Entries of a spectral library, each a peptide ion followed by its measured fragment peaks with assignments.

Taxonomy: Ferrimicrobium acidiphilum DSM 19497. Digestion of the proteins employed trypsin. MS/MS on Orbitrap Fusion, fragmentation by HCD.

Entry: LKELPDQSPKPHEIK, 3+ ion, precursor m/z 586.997
  147.113	7 <y1+>
  150.975	5
  152.057	9
  173.398	54
  225.952	6
  242.187	17 <b2+>
  260.197	18 <y2+>
  371.227	8 <b3+>
  399.226	8
  484.309	8 <b4+>
  532.299	19 <y9++>
  549.303	19 <y14+++>
  581.329	12 <precursor-NH3+++>
  623.353	11 <y5+>
  638.341	77 <y11++>
  694.882	41 <y12++>
  750.395	27 <b13++>
  759.404	100 <y13++>
  823.952	11
  848.499	8 <y7+>
  1087.949	9
  1464.590	8
  1555.617	8
Confidence in the match: near certain